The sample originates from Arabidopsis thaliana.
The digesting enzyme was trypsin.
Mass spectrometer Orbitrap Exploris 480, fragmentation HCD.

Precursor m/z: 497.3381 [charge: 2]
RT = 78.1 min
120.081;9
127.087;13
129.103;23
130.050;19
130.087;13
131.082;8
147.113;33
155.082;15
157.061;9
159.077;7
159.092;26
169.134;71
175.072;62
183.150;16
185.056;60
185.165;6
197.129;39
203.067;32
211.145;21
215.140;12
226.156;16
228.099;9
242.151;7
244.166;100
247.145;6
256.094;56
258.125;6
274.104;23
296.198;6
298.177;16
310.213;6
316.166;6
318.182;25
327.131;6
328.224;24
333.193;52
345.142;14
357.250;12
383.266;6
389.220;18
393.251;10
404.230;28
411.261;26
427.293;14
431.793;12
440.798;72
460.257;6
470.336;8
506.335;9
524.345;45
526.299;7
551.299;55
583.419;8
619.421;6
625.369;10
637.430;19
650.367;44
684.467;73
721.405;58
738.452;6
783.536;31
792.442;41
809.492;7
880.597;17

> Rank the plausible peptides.
  IPVTIIIPK (prob. 0.99)

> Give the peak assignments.
y(1)-H2O	129.103
y(1)-NH3	130.087
y(1)	147.113
a(2)	183.150
b(2)	211.145
y(2)-H2O	226.156
y(2)	244.166
internal PVT	298.177
b(3)	310.213
internal TII	328.224
y(3)	357.250
y(7)-H2O^2	383.266
b(4)-H2O	393.251
b(4)	411.261
internal VTII	427.293
y(8)-H2O^2	431.793
y(8)^2	440.798
y(4)	470.336
b(5)-H2O	506.335
b(5)	524.345
y(5)	583.419
b(6)-H2O	619.421
b(6)	637.430
y(6)	684.467
y(7)	783.536
y(8)	880.597

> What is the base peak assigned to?
It is y(2) at m/z 244.166: the last 2 residues (PK), charge 1+.

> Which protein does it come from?
Tripeptidyl-peptidase 2 (TPP2, F4JVN6), residues 748 to 756; the same sequence is also encoded elsewhere (other genes: 2).

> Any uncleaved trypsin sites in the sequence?
No missed sites.

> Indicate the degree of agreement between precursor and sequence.
The m/z should be 497.3390 in theory, so the error is -1.8 ppm.